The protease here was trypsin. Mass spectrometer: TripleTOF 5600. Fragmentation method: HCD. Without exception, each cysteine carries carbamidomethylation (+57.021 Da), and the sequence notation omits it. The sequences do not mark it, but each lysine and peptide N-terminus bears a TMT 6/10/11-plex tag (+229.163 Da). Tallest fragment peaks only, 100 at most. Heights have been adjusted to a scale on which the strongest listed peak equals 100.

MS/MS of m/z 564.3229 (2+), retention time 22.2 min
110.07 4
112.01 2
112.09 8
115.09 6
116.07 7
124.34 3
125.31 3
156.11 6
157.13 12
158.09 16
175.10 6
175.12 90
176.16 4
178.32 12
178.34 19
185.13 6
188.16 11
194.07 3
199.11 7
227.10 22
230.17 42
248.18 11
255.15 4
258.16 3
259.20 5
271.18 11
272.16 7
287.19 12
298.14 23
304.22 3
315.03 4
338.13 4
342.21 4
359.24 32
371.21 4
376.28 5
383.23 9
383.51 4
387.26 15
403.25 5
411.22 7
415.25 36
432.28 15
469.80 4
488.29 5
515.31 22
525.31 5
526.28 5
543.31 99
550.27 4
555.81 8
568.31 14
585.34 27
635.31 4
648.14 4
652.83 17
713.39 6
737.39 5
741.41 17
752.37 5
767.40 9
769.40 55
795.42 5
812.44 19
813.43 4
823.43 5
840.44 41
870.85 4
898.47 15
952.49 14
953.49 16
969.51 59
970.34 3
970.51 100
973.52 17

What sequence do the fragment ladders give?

In neutral form, the 2+ precursor at m/z 564.3229 has a mass of 1126.631 Da.

With water plus a proton (19.018) as the starting point, the y ladder from the C-terminus reads:
y1 175.12: +156.10 = R
y3 359.24: +184.12 = a gap consistent with A + L/I
y4 488.29: +129.05 = E
y5 585.34: +97.05 = P
y6 713.39: +128.05 = Q
Subtract the last y ion from the whole peptide (MH+): 414.25 = a gap consistent with A + N, or G + Q, after taking off the terminal +229.16

Take a proton (1.007) as the start and read the b series from the N-terminus:
b1 287.19: +286.18 = G with the terminal +229.16
b2 415.25: +128.06 = Q
b3 543.31: +128.06 = Q
b5 769.40: +226.09 = a gap consistent with E + P
b6 840.44: +71.04 = A
The whole peptide (MH+ - H2O) lies 269.19 above the last b ion, matching a gap consistent with L/I + R

Across the two ladders, b 840.44 to the complement of y 175.12: 113.09 = L/I

The peptide matched here is GQQPEAIR; its mass is calculated as 1126.630 Da. Note that the steps do not separate L from I.

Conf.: 0.99
Peaks accounted for:
112.09: imm(R-NH3)
157.13: AI-CO internal
158.09: y(1)-NH3+
175.12: y(1)+
185.13: AI internal
199.11: PE-CO internal
227.10: PE internal
230.17: whole tag
259.20: a(1)+
271.18: y(2)-NH3+
287.19: b(1)+
298.14: PEA internal
342.21: y(3)-NH3+
359.24: y(3)+
411.22: PEAI internal
415.25: b(2)+
488.29: y(4)+
515.31: a(3)+
526.28: b(3)-NH3+
543.31: b(3)+
555.81: p-NH3++
568.31: y(5)-NH3+
585.34: y(5)+
713.39: y(6)+
741.41: a(5)+
752.37: b(5)-NH3+
769.40: b(5)+
812.44: a(6)+
840.44: b(6)+